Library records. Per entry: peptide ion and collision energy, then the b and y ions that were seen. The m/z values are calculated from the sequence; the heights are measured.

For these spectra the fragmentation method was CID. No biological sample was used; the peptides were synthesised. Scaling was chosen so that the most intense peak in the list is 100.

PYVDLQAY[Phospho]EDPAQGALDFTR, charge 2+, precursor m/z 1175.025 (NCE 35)
-----
'423.235' '11' = y3
'475.219' '10' = b4
'538.262' '9' = y4
'588.303' '6' = b5
'651.346' '6' = y5
'716.361' '8' = b6
'722.383' '4' = y6
'779.405' '28' = y7
'787.398' '6' = b7
'907.463' '9' = y8
'937.920' '2' = y16^2
'978.500' '3' = y9
'995.433' '1' = y17^2
'1030.428' '10' = b8
'1044.967' '5' = y18^2
'1075.553' '100' = y10
'1126.499' '16' = y19^2
'1159.471' '10' = b9
'1190.580' '13' = y11
'1274.498' '62' = b10
'1319.623' '15' = y12
'1442.588' '6' = b12
'1562.652' '19' = y13
'1570.646' '10' = b13
'1627.668' '2' = b14
'1633.689' '24' = y14
'1698.705' '4' = b15
'1761.748' '1' = y15
'1811.789' '6' = b16
'1874.832' '7' = y16
'1926.816' '5' = b17
'1989.859' '4' = y17
-----

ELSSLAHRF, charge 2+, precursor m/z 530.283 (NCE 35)
-----
'166.086' '3' = y1
'243.134' '2' = b2
'265.645' '2' = y4^2
'322.187' '48' = y2
'330.166' '19' = b3
'365.703' '32' = y6^2
'409.219' '2' = y7^2
'417.198' '19' = b4
'447.743' '69' = b8^2
'459.246' '78' = y3
'465.761' '3' = y8^2
'601.319' '6' = b6
'643.367' '54' = y5
'730.399' '100' = y6
'738.378' '15' = b7
'894.479' '4' = b8
-----

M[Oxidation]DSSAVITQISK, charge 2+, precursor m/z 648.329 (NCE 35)
-----
'234.145' '10' = y2
'263.070' '29' = b2
'345.213' '2' = y6^2
'347.229' '12' = y3
'350.102' '14' = b3
'430.266' '1' = y8^2
'437.134' '6' = b4
'473.782' '2' = y9^2
'475.287' '21' = y4
'508.171' '16' = b5
'517.298' '2' = y10^2
'574.812' '1' = y11^2
'576.335' '84' = y5
'607.239' '36' = b6
'689.419' '100' = y6
'720.323' '26' = b7
'788.488' '67' = y7
'821.371' '9' = b8
'859.525' '37' = y8
'946.557' '47' = y9
'949.430' '9' = b9
'1033.589' '29' = y10
'1062.514' '17' = b10
'1148.616' '5' = y11
'1149.546' '10' = b11
-----

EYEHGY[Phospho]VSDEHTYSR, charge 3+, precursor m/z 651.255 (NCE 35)
-----
'262.151' '2' = y2
'332.164' '8' = y5^2
'396.685' '28' = y6^2
'422.156' '1' = b3
'425.214' '7' = y3
'454.199' '5' = y7^2
'497.715' '4' = y8^2
'523.187' '2' = b8^2
'526.262' '20' = y4
'547.249' '9' = y9^2
'559.215' '10' = b4
'580.700' '3' = b9^2
'616.236' '10' = b5
'645.222' '100' = b10^2
'663.321' '4' = y5
'668.764' '3' = y10^2
'697.275' '19' = y11^2
'713.751' '3' = b11^2
'764.275' '1' = b12^2
'765.804' '8' = y12^2
'830.325' '2' = y13^2
'845.807' '2' = b13^2
'889.323' '2' = b14^2
'907.390' '1' = y7
'911.857' '1' = y14^2
'958.334' '1' = b7
'994.422' '1' = y8
'1045.366' '1' = b8
'1160.393' '3' = b9
'1289.436' '1' = b10
-----

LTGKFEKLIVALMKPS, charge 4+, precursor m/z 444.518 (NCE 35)
-----
'203.103' '7' = y2
'215.139' '6' = b2
'231.623' '4' = y4^2
'288.165' '38' = y5^2
'323.683' '14' = y6^2
'331.198' '12' = y3
'367.235' '2' = y10^3
'373.217' '4' = y7^2
'377.238' '29' = b10^3
'400.255' '3' = b4
'400.917' '72' = b11^3
'402.734' '1' = b7^2
'410.249' '2' = y11^3
'429.760' '43' = y8^2
'459.276' '1' = b8^2
'462.238' '86' = y4
'482.291' '2' = b13^3
'501.970' '1' = y13^3
'515.818' '6' = b9^2
'520.978' '39' = y14^3
'524.990' '3' = b14^3
'547.324' '1' = b5
'550.349' '5' = y10^2
'554.660' '32' = y15^3
'557.341' '3' = b15^3
'565.353' '23' = b10^2
'575.322' '39' = y5
'600.871' '100' = b11^2
'646.359' '16' = y6
'657.413' '21' = b12^2
'676.366' '3' = b6
-----

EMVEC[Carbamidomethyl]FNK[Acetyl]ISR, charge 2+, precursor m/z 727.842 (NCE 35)
-----
'261.090' '10' = b2
'262.151' '41' = y2
'360.159' '8' = b3
'375.235' '43' = y3
'403.730' '1' = y6^2
'483.745' '16' = y7^2
'489.201' '9' = b4
'545.341' '27' = y4
'548.266' '28' = y8^2
'597.270' '2' = b9^2
'597.800' '52' = y9^2
'640.786' '3' = b10^2
'649.232' '15' = b5
'659.383' '69' = y5
'663.321' '50' = y10^2
'796.300' '10' = b6
'806.452' '67' = y6
'910.343' '6' = b7
'966.483' '100' = y7
'1080.449' '15' = b8
'1095.525' '77' = y8
'1193.533' '29' = b9
'1194.594' '24' = y9
'1280.565' '11' = b10
'1325.634' '46' = y10
-----

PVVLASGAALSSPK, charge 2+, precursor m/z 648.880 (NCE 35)
-----
'197.128' '14' = b2
'244.166' '7' = y2
'296.197' '34' = b3
'331.198' '30' = y3
'409.281' '28' = b4
'418.230' '13' = y4
'480.318' '38' = b5
'501.285' '1' = y11^2
'531.314' '12' = y5
'550.819' '5' = y12^2
'567.350' '27' = b6
'600.353' '3' = y13^2
'602.351' '19' = y6
'624.372' '8' = b7
'673.388' '12' = y7
'695.409' '11' = b8
'730.409' '54' = y8
'766.446' '12' = b9
'817.441' '100' = y9
'879.530' '15' = b10
'888.479' '88' = y10
'966.562' '35' = b11
'1001.563' '63' = y11
'1053.594' '7' = b12
'1100.631' '62' = y12
'1199.699' '2' = y13
-----

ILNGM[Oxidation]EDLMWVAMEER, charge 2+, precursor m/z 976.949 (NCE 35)
-----
'304.162' '9' = y2
'433.204' '15' = y3
'564.245' '32' = y4
'635.282' '100' = y5
'734.350' '56' = y6
'789.345' '9' = b7
'806.844' '3' = y13^2
'863.865' '32' = y14^2
'902.429' '15' = b8
'920.429' '85' = y7
'1033.469' '18' = b9
'1051.470' '44' = y8
'1164.554' '12' = y9
'1219.549' '18' = b10
'1279.581' '15' = y10
'1318.617' '35' = b11
'1389.654' '12' = b12
'1408.624' '12' = y11
'1520.695' '6' = b13
'1555.659' '3' = y12
'1612.680' '9' = y13
'1649.737' '3' = b14
-----

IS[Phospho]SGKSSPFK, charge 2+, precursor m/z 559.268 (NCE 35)
-----
'281.090' '18' = b2
'294.181' '5' = y2
'368.122' '10' = b3
'391.234' '56' = y3
'419.227' '100' = y8^2
'478.266' '27' = y4
'486.215' '11' = b9^2
'502.726' '98' = y9^2
'565.298' '17' = y5
'640.270' '9' = b6
'727.302' '15' = b7
'750.414' '15' = y7
'824.355' '5' = b8
'837.446' '45' = y8
'971.423' '11' = b9
'1004.445' '1' = y9
-----

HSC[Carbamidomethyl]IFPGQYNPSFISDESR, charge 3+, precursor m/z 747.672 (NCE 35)
-----
'262.151' '6' = y2
'297.130' '2' = y5^2
'371.671' '2' = b6^2
'391.194' '12' = y3
'400.181' '2' = b7^2
'427.206' '3' = y7^2
'464.211' '17' = b8^2
'470.722' '3' = y8^2
'498.213' '23' = b4
'506.221' '18' = y4
'519.249' '74' = y9^2
'545.742' '72' = b9^2
'576.270' '37' = y10^2
'593.253' '54' = y5
'602.764' '70' = b10^2
'645.281' '100' = b5
'651.290' '13' = b11^2
'657.802' '30' = y11^2
'694.806' '32' = b12^2
'706.337' '49' = y6
'721.831' '13' = y12^2
'768.340' '38' = b13^2
'799.356' '61' = b7
'824.882' '84' = b14^2
'853.405' '32' = y7
'868.398' '24' = b15^2
'872.402' '10' = y15^2
'925.912' '6' = b16^2
'927.414' '47' = b8
'928.944' '26' = y16^2
'940.437' '11' = y8
'990.433' '8' = b17^2
'1008.960' '2' = y17^2
'1033.949' '10' = b18^2
'1037.490' '94' = y9
'1052.476' '1' = y18^2
'1090.477' '22' = b9
'1151.533' '22' = y10
'1204.520' '31' = b10
'1314.596' '4' = y11
-----

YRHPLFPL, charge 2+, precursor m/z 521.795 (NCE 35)
-----
'229.155' '64' = y2
'320.172' '8' = b2
'334.187' '3' = b5^2
'376.223' '35' = y3
'407.722' '16' = b6^2
'440.264' '1' = y7^2
'456.248' '25' = b7^2
'457.231' '15' = b3
'586.360' '10' = y5
'667.367' '45' = b5
'723.419' '4' = y6
'814.436' '100' = b6
-----

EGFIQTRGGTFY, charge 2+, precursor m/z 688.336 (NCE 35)
-----
'329.150' '42' = y2
'334.140' '27' = b3
'401.198' '35' = y7^2
'430.197' '8' = y3
'445.230' '4' = b8^2
'447.224' '14' = b4
'465.227' '4' = y8^2
'487.219' '2' = y4
'521.769' '11' = y9^2
'524.265' '24' = b10^2
'544.240' '16' = y5
'575.282' '33' = b5
'595.304' '13' = y10^2
'597.799' '60' = b11^2
'623.814' '2' = y11^2
'676.330' '4' = b6
'700.341' '39' = y6
'801.389' '98' = y7
'832.431' '34' = b7
'889.453' '5' = b8
'929.448' '100' = y8
'946.474' '13' = b9
'1042.532' '27' = y9
'1047.522' '42' = b10
'1189.600' '1' = y10
'1194.590' '7' = b11
-----